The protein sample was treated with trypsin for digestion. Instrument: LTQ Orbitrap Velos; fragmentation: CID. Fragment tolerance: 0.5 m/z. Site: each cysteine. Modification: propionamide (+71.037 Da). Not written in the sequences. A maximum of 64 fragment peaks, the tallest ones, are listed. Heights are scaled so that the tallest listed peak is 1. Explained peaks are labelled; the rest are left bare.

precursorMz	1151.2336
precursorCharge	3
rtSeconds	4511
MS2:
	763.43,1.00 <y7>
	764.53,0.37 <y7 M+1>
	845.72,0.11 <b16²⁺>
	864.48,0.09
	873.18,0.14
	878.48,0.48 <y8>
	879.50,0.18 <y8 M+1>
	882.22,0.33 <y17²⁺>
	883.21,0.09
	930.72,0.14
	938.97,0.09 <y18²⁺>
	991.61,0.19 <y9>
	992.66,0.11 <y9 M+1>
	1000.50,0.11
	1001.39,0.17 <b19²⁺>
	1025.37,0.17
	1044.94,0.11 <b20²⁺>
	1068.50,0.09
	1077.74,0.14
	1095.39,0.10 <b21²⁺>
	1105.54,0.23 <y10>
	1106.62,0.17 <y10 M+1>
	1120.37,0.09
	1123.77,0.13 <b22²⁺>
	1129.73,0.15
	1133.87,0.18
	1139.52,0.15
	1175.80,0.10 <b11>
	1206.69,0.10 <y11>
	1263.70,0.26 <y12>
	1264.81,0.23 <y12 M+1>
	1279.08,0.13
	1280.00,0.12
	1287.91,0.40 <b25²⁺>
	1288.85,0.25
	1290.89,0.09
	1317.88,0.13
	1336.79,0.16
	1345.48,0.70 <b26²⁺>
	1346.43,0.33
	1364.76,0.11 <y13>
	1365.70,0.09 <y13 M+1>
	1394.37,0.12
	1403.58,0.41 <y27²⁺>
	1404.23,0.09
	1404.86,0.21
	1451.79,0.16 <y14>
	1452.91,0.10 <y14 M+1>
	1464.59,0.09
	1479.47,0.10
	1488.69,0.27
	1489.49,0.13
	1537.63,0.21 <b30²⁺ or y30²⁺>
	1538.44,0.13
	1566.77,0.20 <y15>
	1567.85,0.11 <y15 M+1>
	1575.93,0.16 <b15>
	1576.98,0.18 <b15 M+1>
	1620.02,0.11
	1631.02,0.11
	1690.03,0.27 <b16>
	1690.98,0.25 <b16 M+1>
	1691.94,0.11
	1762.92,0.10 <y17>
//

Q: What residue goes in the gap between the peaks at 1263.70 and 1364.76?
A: Spacing 101.06 -> threonine (T), residue mass 101.05.

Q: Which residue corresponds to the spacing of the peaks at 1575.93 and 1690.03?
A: Subtraction gives 114.10, which matches the residue mass of asparagine (N) (114.04).

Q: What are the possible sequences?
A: TIYVGIGDEKVDLTANPVDSTGTNLDPSAEGFR 99%

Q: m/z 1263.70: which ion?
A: For m/z 1263.70, the assignment is y12: the last 12 residues (GTNLDPSAEGFR), charge 1+.